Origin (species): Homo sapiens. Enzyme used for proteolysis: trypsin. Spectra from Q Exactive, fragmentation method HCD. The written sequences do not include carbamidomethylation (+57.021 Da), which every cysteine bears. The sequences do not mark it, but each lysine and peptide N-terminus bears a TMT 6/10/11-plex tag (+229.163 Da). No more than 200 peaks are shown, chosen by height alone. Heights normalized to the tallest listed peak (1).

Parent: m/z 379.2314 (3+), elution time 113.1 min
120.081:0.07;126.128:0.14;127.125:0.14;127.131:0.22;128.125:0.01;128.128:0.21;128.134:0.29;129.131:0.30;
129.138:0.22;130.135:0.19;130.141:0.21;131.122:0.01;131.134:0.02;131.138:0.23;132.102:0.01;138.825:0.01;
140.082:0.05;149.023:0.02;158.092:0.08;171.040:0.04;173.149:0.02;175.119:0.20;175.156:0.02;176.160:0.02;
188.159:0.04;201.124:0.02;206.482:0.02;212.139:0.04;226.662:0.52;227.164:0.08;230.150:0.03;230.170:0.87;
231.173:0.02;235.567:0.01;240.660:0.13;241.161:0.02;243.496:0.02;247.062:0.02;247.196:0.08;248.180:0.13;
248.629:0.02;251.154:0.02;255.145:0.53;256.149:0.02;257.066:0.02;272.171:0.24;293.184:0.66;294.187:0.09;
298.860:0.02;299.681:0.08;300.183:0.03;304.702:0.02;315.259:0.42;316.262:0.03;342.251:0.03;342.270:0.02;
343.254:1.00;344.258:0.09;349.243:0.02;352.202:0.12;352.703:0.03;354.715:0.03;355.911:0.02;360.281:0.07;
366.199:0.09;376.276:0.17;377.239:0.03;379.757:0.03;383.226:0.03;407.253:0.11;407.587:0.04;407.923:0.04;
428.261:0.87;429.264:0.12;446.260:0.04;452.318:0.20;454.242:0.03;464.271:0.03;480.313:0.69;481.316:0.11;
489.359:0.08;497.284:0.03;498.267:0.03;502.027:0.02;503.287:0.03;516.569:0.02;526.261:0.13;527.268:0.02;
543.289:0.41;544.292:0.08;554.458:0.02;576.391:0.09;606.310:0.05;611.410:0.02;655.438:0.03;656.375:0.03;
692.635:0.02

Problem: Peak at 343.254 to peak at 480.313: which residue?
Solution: The interval measures 137.059 and matches histidine (H), residue mass 137.059.

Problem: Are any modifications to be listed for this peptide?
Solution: Affirmative: deamidation on N4.

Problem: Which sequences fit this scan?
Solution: LHLN(+0.98)GVPR - secure

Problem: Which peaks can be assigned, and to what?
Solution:
b(1)	343.254
y(4)	428.261
cleaved tag	230.170
b(2)	480.313
y(2)-NH3	255.145
a(1)	315.259
y(5)	543.289
tag reporter	129.131
tag reporter	128.134
y(2)	272.171
tag reporter	131.138
tag reporter	127.131
tag reporter	129.138
tag reporter	130.141
tag reporter	128.128
y(1)	175.119
a(2)	452.318
tag reporter	130.135
tag reporter	127.125
tag reporter	126.128
b(2)++	240.660
y(5)-NH3	526.261
y(4) iso1	429.264
b(2) iso1	481.316
b(1) iso1	344.258
y(1)-NH3	158.092
y(5) iso1	544.292
y(6)	656.375
a(1) iso1	316.262
b(5)++	383.226
b(4)++	354.715
cleaved tag iso1	231.173
y(2)-NH3 iso1	256.149
y(5)-NH3 iso1	527.268
b(2)++ iso1	241.161
tag reporter	131.134
tag reporter	128.125

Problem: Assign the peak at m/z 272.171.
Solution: At m/z 272.171 the ion is y(2), which denotes the last 2 residues (PR), charge 1+.

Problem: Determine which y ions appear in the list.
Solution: y1, y2, y4, y5 and y6.